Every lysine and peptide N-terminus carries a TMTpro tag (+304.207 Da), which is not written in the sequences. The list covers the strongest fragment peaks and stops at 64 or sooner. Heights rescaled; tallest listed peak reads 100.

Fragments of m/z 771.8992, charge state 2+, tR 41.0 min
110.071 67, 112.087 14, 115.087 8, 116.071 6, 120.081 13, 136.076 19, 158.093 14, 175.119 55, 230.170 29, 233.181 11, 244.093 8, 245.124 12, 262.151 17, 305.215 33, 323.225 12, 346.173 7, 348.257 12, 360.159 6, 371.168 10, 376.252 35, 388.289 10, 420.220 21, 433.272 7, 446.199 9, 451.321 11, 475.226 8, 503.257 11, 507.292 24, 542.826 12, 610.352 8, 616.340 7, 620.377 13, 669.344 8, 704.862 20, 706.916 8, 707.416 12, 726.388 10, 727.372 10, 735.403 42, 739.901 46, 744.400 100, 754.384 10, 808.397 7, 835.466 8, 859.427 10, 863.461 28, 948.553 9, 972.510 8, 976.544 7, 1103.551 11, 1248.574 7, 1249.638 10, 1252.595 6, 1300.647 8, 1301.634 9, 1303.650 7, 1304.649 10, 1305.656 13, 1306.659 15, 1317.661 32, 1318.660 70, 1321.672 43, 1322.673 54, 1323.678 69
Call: AMLDQLM(ox)GTSR (0.99)
Mods: oxidation on M7 | Elemental formula: C57[13C]7H112N16[15N]2O21S2 | Theoretical neutral mass: 1541.7866 Da | Share of listed intensity explained: 45% | Bond coverage: 9 of 10 | Protein match: Putative RNA-binding protein Luc7-like 2 (LUC7L2, Q9Y383) | Protein positions: 9-19 | Neutral mass: 1541.784 Da
Assigned peaks:
y1: 175.119
y2: 262.151
y4: 420.220
y7: 808.397
b1: 376.252
b2: 507.292
b3: 620.377
b4: 735.403
b5: 863.461
b6: 976.544
y1-NH3: 158.093
y2-NH3: 245.124
y3-NH3: 346.173
y5-CH4SO: 503.257
y6-CH4SO: 616.340
y7-CH4SO: 744.400
y8-CH4SO: 859.427
y9-CH4SO: 972.510
y10-CH4SO: 1103.551
a1: 348.257
a5: 835.466
a6: 948.553
p-CH4SO++: 739.901
int MLD: 360.159
imm. R-NH3: 112.087
cleaved tag: 305.215

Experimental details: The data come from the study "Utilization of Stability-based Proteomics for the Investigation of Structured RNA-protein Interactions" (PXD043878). Organism of origin: Homo sapiens. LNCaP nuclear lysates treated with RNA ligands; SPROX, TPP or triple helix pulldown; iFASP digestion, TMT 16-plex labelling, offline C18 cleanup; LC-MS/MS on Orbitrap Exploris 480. Conditions of this sample: strain: LNCaP; material: nuclear lysate. The protease used was trypsin. Acquisition details: instrument Orbitrap Exploris 480, fragmentation HCD.